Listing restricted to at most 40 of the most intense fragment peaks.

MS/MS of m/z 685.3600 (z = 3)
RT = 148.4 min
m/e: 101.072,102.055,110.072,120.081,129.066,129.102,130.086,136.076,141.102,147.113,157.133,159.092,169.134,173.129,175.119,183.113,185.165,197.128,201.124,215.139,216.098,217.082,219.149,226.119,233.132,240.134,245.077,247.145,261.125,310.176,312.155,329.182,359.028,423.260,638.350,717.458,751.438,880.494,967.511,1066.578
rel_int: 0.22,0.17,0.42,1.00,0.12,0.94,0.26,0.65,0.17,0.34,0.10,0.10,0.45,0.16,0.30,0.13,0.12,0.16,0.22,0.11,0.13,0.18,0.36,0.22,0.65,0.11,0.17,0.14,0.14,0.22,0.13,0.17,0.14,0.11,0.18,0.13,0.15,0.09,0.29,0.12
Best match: M[Oxidation]IDELNKQVSELSQLYK
Estimated probability: 90%
Also possible: n/a
PTMs: oxidation on M1
Formula: C89H148N22O31S
Calculated mass: 2053.0402 Da
Error: +8.8 ppm
Matched intensity: 49%
Bond coverage: 8 of 16
Taxon: Homo sapiens
Neutral mass: 2053.058 Da
Peak labels:
m/z 147.113: y1
m/z 310.176: y2
m/z 423.260: y3
m/z 638.350: y5
m/z 751.438: y6
m/z 967.511: y8
m/z 1066.578: y9
m/z 261.125: b2
m/z 129.102: y1-H2O
m/z 130.086: y1-NH3
m/z 197.128: b2-CH4SO
m/z 312.155: b3-CH4SO
m/z 233.132: a2
m/z 329.182: internal LSQ
m/z 101.072: immonium Q
m/z 102.055: immonium E
m/z 136.076: immonium Y

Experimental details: Sample source (organism): Homo sapiens. The enzyme used for digestion was trypsin. Fragmentation was done with HCD.